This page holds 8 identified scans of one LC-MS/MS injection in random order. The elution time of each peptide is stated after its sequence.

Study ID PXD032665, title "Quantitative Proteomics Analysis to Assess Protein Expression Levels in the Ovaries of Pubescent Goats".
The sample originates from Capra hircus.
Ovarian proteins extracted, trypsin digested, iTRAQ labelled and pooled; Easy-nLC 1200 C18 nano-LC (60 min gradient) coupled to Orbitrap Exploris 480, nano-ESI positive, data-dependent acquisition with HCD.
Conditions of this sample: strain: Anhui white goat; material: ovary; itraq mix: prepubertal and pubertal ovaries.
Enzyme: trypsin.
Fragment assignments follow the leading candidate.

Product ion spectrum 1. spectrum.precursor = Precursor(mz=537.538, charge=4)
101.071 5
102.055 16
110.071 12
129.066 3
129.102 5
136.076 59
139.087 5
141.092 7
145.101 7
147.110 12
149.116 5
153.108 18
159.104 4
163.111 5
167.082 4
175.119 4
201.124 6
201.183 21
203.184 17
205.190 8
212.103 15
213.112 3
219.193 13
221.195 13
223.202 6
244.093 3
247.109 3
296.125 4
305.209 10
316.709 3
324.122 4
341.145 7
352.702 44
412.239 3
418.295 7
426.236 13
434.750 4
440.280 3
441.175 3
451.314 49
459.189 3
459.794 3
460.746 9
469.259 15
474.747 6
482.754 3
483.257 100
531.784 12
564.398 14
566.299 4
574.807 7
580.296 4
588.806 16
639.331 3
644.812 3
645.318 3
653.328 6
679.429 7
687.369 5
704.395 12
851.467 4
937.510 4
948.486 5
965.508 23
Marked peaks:
101.071,Q immonium
102.055,E immonium
136.076,Y immonium
212.103,internal NP
244.093,internal QD
341.145,internal PNE
352.702,b3 2+
426.236,b4 2+
451.314,y1
474.747,b5-NH3 2+
483.257,b5 2+
531.784,b6 2+
564.398,y2
580.296,b7-NH3 2+
588.806,b7 2+
644.812,b8-NH3 2+
645.318,b8-NH3 2+ 13C
653.328,b8 2+
679.429,y3
687.369,b3-NH3
704.395,b3
851.467,b4
937.510,a5
948.486,b5-NH3
965.508,b5
Possible sequences:
- [iTRAQ8plex]-RQDFNPNEYDLK[iTRAQ8plex] (confident, 99%)
Eluted at 34.9 min

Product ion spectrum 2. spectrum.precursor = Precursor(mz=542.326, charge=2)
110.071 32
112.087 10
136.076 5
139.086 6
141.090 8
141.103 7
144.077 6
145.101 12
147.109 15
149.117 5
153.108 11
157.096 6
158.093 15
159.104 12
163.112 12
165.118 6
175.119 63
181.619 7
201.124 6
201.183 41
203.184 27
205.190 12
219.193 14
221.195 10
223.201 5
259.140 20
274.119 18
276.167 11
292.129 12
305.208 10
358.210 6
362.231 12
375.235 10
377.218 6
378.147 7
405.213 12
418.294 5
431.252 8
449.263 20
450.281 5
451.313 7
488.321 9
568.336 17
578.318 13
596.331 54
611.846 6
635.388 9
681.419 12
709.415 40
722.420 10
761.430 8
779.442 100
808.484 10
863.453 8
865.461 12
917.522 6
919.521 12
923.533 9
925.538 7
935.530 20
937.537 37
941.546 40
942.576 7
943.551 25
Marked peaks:
112.087,R-NH3 immonium
158.093,y1-NH3
175.119,y1
259.140,y2-NH3
276.167,y2
358.210,y3-NH3
362.231,b1
375.235,y3
431.252,b2-H2O
449.263,b2
488.321,y4
568.336,a3
578.318,b3-H2O
596.331,b3
635.388,y5
681.419,a4
709.415,b4
722.420,y6
808.484,b5
Possible sequences:
- [iTRAQ8plex]-GSFLVTR (confident, 99%)
Eluted at 34.7 min

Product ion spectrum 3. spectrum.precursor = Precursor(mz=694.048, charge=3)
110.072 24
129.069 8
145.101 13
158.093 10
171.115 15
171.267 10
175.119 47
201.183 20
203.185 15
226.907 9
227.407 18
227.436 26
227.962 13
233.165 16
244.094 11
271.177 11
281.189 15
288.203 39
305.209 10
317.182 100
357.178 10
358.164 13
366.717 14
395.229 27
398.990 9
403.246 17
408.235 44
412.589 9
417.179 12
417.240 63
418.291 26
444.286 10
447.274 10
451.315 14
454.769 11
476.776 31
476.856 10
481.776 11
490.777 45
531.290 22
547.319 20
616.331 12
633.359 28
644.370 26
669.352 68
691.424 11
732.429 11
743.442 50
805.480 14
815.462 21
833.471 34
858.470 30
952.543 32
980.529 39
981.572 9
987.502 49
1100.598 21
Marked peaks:
158.093,y1-NH3
175.119,y1
244.094,internal NE
271.177,y2-NH3
288.203,y2
317.182,b3 2+
357.178,internal LNE
366.717,b4 2+
408.235,b5-H2O 2+
417.240,y3
481.776,b6-H2O 2+
490.777,b6 2+
531.290,y4
547.319,b7 2+
616.331,b3-NH3
633.359,b3
644.370,y5
669.352,b9 2+
732.429,b4
743.442,y6
805.480,a5
815.462,b5-H2O
833.471,b5
858.470,y7
952.543,a6
980.529,b6
987.502,y8
1100.598,y9
Possible sequences:
- [iTRAQ8plex]-RGDVTFLEDVLNEIR (confident, 99%)
Eluted at 58.3 min

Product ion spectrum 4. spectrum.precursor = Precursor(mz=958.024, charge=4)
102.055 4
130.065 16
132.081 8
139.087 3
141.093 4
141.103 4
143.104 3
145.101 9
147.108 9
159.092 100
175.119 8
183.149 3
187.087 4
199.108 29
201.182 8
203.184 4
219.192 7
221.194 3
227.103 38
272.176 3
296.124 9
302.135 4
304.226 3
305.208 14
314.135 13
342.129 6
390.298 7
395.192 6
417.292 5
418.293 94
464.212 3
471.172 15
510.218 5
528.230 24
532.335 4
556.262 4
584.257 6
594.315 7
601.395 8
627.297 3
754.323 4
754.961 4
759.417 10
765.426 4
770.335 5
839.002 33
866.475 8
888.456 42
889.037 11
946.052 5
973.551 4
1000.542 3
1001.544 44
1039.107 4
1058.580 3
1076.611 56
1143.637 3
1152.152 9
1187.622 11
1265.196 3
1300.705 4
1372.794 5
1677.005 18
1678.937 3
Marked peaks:
102.055,E immonium
159.092,W immonium
175.119,y1
199.108,internal PE-CO
227.103,internal PE
296.124,internal PES-H2O
302.135,internal SVD
314.135,internal PES
342.129,internal PED
390.298,a1
418.293,b1
471.172,internal PEDE
528.230,internal PESVD
584.257,internal PEDEI
601.395,internal PAK[iTRAQ8plex]
627.297,internal PESVDV
754.961,y10 2+
759.417,b4
765.426,y6
770.335,internal PEDEIW
839.002,y12 2+
866.475,y7
888.456,b5
946.052,y14 2+
973.551,a6
1001.544,b6
1039.107,y16 2+
1076.611,y9
1143.637,y18-NH3 2+
1152.152,y18 2+
1187.622,b7
1265.196,y20 2+
1300.705,b8
1677.005,y12
Possible sequences:
- [iTRAQ8plex]-IPEDEIWLPEPESVDVPAK[iTRAQ8plex]PITTTFLQR (confident, 99%)
Eluted at 57.1 min

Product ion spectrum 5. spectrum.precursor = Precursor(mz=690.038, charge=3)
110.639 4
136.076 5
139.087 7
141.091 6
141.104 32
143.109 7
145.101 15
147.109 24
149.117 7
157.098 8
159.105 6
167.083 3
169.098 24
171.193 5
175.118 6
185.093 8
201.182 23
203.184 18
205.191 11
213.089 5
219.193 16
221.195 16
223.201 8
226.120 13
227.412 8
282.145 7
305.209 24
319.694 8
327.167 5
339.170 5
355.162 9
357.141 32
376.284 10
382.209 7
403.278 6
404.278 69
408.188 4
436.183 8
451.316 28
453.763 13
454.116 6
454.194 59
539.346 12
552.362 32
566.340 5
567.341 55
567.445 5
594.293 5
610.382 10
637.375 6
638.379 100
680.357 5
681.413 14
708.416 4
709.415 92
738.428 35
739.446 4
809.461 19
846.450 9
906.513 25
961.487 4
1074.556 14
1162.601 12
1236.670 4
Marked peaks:
136.076,Y immonium
157.098,internal PS-CO
167.083,internal PS-H2O
169.098,internal AP
185.093,internal PS
226.120,internal PAG
282.145,internal PPS
305.209,intact tag
355.162,internal PAGE
357.141,internal PSGD
376.284,a1
404.278,b1
451.316,y1
453.763,y6 2+
454.194,internal PPSGD
539.346,a2
552.362,y2
567.341,b2
610.382,a3
638.379,b3
680.357,y11 2+
681.413,y3
709.415,b4
738.428,y4
809.461,y5
906.513,y6
1162.601,b9
Possible sequences:
- [iTRAQ8plex]-VYAAPPSGDPAGETK[iTRAQ8plex] (confident, 99%)
Eluted at 32.3 min

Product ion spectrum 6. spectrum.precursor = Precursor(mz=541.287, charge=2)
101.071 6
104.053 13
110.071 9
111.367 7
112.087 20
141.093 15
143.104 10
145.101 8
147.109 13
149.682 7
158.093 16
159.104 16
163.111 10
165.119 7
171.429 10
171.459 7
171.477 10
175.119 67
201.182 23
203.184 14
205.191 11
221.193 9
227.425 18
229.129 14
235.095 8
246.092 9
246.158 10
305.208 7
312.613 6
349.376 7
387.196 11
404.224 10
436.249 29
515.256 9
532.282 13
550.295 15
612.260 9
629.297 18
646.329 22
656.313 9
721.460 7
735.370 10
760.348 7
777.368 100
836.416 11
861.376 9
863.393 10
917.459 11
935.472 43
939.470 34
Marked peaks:
101.071,Q immonium
104.053,M immonium
112.087,R-NH3 immonium
158.093,y1-NH3
175.119,y1
229.129,y2-NH3
246.158,y2
387.196,y4-NH3
404.224,y4
436.249,b1
515.256,y5-NH3
532.282,y5
550.295,b2
629.297,y6-NH3
646.329,y6
735.370,b4
836.416,b5
Possible sequences:
- [iTRAQ8plex]-MNQGTAR (confident, 99%)
Eluted at 17.1 min

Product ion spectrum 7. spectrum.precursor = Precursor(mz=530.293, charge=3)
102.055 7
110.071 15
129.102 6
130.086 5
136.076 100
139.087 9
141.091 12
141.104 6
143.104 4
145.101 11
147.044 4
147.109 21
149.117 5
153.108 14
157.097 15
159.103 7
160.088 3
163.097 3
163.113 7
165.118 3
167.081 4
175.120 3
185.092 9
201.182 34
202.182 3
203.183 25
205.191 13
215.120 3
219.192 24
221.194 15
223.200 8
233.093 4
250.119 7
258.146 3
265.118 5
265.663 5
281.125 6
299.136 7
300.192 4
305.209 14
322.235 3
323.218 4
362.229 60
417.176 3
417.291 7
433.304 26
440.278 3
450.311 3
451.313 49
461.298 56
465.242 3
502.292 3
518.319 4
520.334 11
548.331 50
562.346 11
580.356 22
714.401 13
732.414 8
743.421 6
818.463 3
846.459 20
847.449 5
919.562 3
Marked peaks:
102.055,E immonium
136.076,Y immonium
157.097,internal SP-CO
167.081,internal SP-H2O
185.092,internal SP
305.209,intact tag
362.229,b1
433.304,a2
451.313,y1
461.298,b2
520.334,a3
548.331,b3
562.346,y2-H2O
580.356,y2
714.401,b5-H2O
732.414,b5
743.421,y3
818.463,a6
846.459,b6
Possible sequences:
- [iTRAQ8plex]-GVSPSNYEK[iTRAQ8plex] (confident, 99%)
Eluted at 27.9 min

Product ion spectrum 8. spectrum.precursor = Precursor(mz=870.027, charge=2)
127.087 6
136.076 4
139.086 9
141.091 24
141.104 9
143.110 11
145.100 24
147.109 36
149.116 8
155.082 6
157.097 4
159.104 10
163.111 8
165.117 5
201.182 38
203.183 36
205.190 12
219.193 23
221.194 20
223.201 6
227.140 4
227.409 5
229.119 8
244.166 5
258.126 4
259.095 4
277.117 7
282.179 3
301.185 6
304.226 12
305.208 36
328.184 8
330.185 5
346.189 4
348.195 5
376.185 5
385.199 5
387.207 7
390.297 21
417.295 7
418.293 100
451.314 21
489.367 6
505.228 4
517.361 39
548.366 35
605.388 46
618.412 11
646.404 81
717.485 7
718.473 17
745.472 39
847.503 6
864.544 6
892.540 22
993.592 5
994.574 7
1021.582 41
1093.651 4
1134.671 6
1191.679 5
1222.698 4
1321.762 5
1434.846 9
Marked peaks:
127.087,internal GP-CO
155.082,internal GP
229.119,internal VE
277.117,internal FE
305.208,intact tag
328.184,internal VEV
376.185,internal EVF
390.297,a1
418.293,b1
451.314,y1
489.367,a2
505.228,internal EVFE
517.361,b2
548.366,y2
605.388,y3
618.412,a3
646.404,b3
718.473,y4
745.472,b4
847.503,y5
864.544,a5
892.540,b5
993.592,a6
994.574,y6
1021.582,b6
1093.651,y7
1134.671,b7
1191.679,b8
1222.698,y8
1321.762,y9
Possible sequences:
- [iTRAQ8plex]-IVEVFEIGPK[iTRAQ8plex] (confident, 99%)
Eluted at 56.2 min